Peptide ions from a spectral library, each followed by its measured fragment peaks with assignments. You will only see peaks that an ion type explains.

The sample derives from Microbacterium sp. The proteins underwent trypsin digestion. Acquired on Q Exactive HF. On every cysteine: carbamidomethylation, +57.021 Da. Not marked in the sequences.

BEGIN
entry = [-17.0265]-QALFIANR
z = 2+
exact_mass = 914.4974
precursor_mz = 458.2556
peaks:
86.097:88 [immonium L/I]
120.081:100 [immonium F]
175.119:31 [y1]
360.199:19 [y3]
473.284:11 [y4]
620.356:8 [y5]
END
Estimated probability: 99%

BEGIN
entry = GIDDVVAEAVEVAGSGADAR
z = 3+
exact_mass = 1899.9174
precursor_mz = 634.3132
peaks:
143.118:97 [a2]
158.092:4 [y1-NH3]
171.113:47 [b2]
175.119:30 [y1]
201.088:13 [internal AE]
201.123:17 [internal ID-CO]
229.117:7 [internal ID]
246.156:100 [y2]
272.124:16 [internal AEA]
286.141:7 [b3]
300.156:13 [internal VAE]
330.131:15 [internal DDV]
371.191:8 [internal VAEA]
401.167:8 [b4]
482.225:6 [b5-H2O]
489.241:23 [y5]
500.236:15 [b5]
576.277:16 [y6]
599.303:7 [b6]
704.333:55 [y8]
803.405:23 [y9]
870.428:5 [b9]
932.442:13 [y10]
END
Estimated probability: 99%

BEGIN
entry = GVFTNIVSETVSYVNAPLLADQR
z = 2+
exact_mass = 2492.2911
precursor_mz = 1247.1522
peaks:
175.119:16 [y1]
303.178:100 [y2]
615.315:13 [b6-NH3]
632.338:14 [b6]
714.387:8 [b7-NH3]
731.404:10 [b7]
812.466:62 [y7]
883.496:10 [y8]
997.538:14 [y9]
1096.609:27 [y10]
1259.683:12 [y11]
1346.711:47 [y12]
1347.717:59 [y12 M+1]
1546.832:15 [y14]
1762.885:28 [y16]
1763.898:57 [y16 M+1]
END
Estimated probability: 99%

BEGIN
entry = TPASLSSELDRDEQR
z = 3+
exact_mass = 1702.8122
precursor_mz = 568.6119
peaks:
141.102:83 [internal PA-CO]
159.077:5 [internal AS]
169.097:61 [internal PA]
171.113:100 [a2]
173.128:22 [internal SL-CO]
175.119:48 [y1]
181.097:9 [b2-H2O]
199.108:69 [b2]
201.124:33 [internal SL]
229.118:18 [internal LD]
252.134:21 [b3-H2O]
256.128:10 [internal PAS]
270.144:27 [b3]
303.177:58 [y2]
339.166:8 [b4-H2O]
357.177:5 [b4]
432.221:22 [y3]
717.847:16 [y12 2+]
753.362:23 [y13 2+]
801.881:6 [y14 2+]
END
Estimated probability: 99%